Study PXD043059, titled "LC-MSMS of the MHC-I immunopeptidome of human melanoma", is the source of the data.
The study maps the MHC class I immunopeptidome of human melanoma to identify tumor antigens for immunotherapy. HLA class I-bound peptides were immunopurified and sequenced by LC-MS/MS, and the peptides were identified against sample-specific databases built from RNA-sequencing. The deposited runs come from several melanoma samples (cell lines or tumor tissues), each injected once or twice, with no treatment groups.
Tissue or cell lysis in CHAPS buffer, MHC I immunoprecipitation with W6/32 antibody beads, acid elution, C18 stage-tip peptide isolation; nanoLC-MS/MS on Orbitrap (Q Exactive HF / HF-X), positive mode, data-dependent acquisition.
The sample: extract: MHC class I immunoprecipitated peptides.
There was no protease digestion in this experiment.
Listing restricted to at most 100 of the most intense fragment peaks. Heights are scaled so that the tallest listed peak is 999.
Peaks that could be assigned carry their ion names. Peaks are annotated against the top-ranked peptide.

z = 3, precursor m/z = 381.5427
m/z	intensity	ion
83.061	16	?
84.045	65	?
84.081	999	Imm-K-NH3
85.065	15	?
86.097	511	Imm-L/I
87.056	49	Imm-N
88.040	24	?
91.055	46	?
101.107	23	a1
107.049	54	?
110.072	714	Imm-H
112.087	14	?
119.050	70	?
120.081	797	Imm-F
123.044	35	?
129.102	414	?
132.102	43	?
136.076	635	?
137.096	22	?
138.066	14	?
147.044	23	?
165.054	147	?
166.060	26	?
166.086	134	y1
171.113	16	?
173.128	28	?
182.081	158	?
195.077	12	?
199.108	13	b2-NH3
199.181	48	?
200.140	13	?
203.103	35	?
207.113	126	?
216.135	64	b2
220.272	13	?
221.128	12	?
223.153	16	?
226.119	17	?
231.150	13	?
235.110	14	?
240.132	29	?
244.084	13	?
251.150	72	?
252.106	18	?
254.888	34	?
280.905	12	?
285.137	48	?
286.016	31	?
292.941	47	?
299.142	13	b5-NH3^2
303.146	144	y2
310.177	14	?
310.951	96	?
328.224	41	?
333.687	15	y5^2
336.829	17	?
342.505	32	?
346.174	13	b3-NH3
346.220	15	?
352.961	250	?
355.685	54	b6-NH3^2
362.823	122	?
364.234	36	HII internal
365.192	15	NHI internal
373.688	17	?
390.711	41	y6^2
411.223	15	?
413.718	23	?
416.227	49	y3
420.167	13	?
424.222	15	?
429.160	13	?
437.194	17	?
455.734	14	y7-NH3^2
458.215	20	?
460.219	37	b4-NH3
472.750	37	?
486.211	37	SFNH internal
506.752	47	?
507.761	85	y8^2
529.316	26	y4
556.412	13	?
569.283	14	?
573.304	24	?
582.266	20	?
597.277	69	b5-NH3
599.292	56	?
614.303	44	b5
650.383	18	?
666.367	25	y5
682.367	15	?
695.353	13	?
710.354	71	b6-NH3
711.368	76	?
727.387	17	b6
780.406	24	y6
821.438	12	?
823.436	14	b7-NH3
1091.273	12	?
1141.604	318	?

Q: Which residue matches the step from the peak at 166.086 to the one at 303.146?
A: The difference is 137.060, which corresponds to histidine (H), residue mass 137.059.

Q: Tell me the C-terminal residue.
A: Phenylalanine, written F.

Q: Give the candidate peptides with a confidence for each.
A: KSFNHIIHF (confidence 0.99)

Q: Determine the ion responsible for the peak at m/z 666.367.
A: The peak at m/z 666.367 is assigned to y5, which represents the last 5 residues (HIIHF), charge 1+.

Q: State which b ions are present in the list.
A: b2, b5 and b6.